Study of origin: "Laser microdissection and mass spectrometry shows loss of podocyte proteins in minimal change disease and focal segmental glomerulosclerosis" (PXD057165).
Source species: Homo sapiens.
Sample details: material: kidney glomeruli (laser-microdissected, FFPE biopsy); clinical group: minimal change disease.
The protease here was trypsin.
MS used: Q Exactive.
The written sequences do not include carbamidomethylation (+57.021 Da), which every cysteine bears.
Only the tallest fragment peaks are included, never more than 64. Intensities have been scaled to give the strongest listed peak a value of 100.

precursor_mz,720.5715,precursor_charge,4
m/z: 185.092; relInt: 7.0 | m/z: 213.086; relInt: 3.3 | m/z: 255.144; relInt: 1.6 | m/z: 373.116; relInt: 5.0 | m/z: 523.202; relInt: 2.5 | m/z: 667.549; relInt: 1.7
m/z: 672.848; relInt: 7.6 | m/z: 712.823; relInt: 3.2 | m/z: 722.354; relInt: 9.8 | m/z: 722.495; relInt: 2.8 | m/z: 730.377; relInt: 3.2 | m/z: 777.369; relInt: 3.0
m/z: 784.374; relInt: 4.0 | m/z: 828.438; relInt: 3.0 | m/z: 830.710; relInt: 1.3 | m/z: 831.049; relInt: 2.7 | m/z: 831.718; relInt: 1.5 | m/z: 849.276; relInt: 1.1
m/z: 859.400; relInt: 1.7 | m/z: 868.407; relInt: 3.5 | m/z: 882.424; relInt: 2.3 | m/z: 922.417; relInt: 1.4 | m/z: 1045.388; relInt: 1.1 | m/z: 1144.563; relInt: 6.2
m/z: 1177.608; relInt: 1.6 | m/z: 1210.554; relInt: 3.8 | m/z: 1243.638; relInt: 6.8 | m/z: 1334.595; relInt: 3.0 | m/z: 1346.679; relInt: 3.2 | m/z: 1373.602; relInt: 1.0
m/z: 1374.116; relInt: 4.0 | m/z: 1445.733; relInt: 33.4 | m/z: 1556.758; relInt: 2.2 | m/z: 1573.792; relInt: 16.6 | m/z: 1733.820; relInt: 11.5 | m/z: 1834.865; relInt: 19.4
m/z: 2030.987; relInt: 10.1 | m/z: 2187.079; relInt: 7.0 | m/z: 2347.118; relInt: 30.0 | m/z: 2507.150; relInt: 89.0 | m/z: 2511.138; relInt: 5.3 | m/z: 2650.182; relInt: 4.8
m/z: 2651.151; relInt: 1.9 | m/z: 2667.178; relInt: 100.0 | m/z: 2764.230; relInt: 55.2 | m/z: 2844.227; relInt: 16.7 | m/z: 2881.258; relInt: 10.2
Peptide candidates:
  DPCCCRPVTCQTTVCRPVTCVPR	99%
Calculated monoisotopic mass: 2878.2587 Da
Precursor mass error: -0.6 ppm
Share of listed intensity explained: 82%
Cleavages seen: 14 of 22
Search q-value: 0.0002
Residues the ladder does not order: P7-V8, C15-R16, P17-R23
Assignments: 185.092 a2, 213.086 b2, 255.144 y2-NH3, 373.116 b3, 523.202 b8²⁺, 667.549 y21⁴⁺, 672.848 y11²⁺, 828.438 y7, 849.276 b6, 1144.563 y9, 1243.638 y10, 1373.602 y22-H2O²⁺, 1374.116 y22-NH3²⁺, 1445.733 y12, 1556.758 y13-NH3, 1573.792 y13, 1733.820 y14, 1834.865 y15, 2030.987 y17, 2187.079 y18, 2347.118 y19, 2507.150 y20, 2667.178 y21, 2764.230 y22